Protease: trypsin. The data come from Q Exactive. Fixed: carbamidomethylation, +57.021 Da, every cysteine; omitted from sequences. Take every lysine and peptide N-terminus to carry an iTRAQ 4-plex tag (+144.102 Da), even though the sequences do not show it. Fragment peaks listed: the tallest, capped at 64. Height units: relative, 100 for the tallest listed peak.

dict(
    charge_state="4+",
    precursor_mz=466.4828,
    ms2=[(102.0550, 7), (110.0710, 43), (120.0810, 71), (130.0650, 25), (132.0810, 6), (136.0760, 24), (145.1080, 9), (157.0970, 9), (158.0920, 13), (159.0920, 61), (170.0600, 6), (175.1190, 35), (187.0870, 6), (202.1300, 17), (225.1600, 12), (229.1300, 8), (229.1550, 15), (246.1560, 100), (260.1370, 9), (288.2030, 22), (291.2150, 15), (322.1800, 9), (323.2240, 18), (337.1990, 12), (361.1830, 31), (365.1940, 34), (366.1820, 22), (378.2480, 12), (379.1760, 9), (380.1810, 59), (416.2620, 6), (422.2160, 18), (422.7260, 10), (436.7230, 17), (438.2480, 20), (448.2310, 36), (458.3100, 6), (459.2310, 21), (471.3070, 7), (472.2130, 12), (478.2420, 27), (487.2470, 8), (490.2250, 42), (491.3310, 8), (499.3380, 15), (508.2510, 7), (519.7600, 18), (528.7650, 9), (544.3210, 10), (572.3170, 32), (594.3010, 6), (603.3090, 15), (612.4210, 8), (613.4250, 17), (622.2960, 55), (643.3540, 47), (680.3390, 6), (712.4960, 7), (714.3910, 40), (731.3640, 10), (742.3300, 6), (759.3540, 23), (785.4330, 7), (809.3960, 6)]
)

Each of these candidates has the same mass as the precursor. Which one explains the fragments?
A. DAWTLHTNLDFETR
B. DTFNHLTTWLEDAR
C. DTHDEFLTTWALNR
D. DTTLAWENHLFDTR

Chosen: B (DTFNHLTTWLEDAR). b and y ions that find a matching peak: 2 for A, 12 for B, 3 for C and 3 for D.

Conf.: 99%
Fragment matches: 246.1560 is y2, 120.0810 is immonium F, 159.0920 is immonium W, 380.1810 is b5 2+, 622.2960 is b4, 110.0710 is immonium H, 490.2250 is y4, 175.1190 is y1, 365.1940 is int(NHL), 361.1830 is b2, 478.2420 is b7-H2O 2+, 759.3540 is b5, 436.7230 is b6 2+, 603.3090 is y5, 158.0920 is y1-NH3, 472.2130 is y4-H2O, 731.3640 is a5, 145.1080 is cleaved tag, 528.7650 is b8-H2O 2+, 260.1370 is b1, 229.1300 is y2-NH3, 487.2470 is b7 2+, 508.2510 is b3, 102.0550 is immonium E, 742.3300 is b5-NH3, 594.3010 is a4